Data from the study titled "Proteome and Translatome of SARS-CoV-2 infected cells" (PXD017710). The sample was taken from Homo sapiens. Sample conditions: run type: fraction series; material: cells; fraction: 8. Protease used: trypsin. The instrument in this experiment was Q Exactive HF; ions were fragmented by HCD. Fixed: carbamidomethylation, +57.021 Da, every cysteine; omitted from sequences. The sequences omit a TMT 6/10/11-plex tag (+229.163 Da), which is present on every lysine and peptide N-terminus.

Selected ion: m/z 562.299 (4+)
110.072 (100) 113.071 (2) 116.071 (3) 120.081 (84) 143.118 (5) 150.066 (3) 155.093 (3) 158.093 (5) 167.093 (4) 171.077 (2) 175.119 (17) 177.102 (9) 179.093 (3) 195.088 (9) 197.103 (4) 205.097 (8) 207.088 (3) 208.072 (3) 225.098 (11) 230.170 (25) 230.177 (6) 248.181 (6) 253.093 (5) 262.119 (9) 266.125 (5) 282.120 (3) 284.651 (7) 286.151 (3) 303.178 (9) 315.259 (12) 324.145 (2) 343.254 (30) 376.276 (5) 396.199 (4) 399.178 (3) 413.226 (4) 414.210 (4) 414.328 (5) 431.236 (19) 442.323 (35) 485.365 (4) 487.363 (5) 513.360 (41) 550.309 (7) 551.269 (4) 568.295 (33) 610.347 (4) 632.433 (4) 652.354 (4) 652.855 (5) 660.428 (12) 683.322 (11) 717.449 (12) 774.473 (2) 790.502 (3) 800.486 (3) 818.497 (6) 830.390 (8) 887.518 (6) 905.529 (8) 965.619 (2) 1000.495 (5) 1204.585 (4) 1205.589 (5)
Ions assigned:
* 175.119 = y1
* 303.178 = y2
* 431.236 = y3
* 568.295 = y4
* 284.651 = y4 2+
* 683.322 = y5
* 830.390 = y6
* 1000.495 = y8
* 1204.585 = y10
* 343.254 = b1
* 442.323 = b2
* 513.360 = b3
* 660.428 = b4
* 717.449 = b5
* 818.497 = b6
* 905.529 = b7
* 550.309 = b9 2+
* 652.354 = b11 2+
* 158.093 = y1-NH3
* 286.151 = y2-NH3
* 413.226 = y3-H2O
* 414.210 = y3-NH3
* 551.269 = y4-NH3
* 800.486 = b6-H2O
* 887.518 = b7-H2O
* 315.259 = a1
* 414.328 = a2
* 485.365 = a3
* 632.433 = a4
* 790.502 = a6
* 167.093 = internal HG-CO
* 177.102 = internal FG-CO
* 195.088 = internal HG
* 197.103 = internal SH-CO
* 205.097 = internal FG
* 207.088 = internal SH-H2O
* 225.098 = internal SH
* 253.093 = internal DH
* 262.119 = internal GFG
* 266.125 = internal HQ
* 282.120 = internal SHG
* 399.178 = internal HGFG
* 110.072 = imm H
* 120.081 = imm F
* 230.170 = intact tag
* 652.855 = b11 2+ M+1
* 1205.589 = y10 M+1
Candidate: LVAFGTSHGFGLFDHQQR (firm)
Molecular formula: C100[13C]4H153N28[15N]O27; Calculated mass: 2245.1595 Da; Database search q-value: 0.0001; Protein match: LLGL scribble cell polarity complex component 2 (LLGL2, Q6P1M3); Protein positions: 602-619; Protein's organism: Homo sapiens; Stretches of unproven order: none